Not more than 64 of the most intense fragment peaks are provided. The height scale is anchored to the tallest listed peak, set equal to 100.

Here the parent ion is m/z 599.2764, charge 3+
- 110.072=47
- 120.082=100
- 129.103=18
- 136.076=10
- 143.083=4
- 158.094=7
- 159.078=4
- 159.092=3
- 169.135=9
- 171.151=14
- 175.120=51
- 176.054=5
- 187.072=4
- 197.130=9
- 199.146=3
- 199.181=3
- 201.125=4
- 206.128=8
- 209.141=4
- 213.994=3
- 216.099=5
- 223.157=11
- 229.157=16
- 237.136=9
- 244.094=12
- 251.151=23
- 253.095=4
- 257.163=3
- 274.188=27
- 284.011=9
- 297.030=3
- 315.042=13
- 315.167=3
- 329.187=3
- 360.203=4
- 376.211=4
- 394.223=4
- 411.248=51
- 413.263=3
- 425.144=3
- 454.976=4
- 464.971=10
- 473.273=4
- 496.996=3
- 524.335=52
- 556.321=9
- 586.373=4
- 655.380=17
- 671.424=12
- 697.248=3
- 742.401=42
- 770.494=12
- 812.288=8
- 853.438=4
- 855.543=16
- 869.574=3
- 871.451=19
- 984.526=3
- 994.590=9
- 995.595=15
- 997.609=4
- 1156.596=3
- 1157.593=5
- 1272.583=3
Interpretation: N[+0.9840]GTNHDGDIESMLHVR - probable or NGTN[+0.9840]HDGDIESMLHVR - unlikely
These differ only in where the modification sits.
PTMs: deamidation on N1
Elemental formula: C72H114N24O28S
Calculated mass: 1794.7955 Da
Matched intensity: 53%
Protein's organism: Homo sapiens
Observed mass: 1794.807 Da
Peaks accounted for for the leading candidate:
y1 175.120
y2 274.188
y3 411.248
y3(2+) 206.128
y4 524.335
y5 655.380
y6 742.401
y7 871.451
y8 984.526
y10 1156.596
b7 697.248
b8 812.288
y1-NH3 158.094
y2-NH3 257.163
y3-NH3 394.223
y7-H2O 853.438
int. GT 159.078
int. HV-CO 209.141
int. TN 216.099
int. LH-CO 223.157
int. HV 237.136
int. LH 251.151
int. HD 253.095
int. HDGD 425.144
immonium H 110.072
y10 M+1 1157.593

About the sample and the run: The biological source of the sample is Homo sapiens. The experiment used HCD for fragmentation.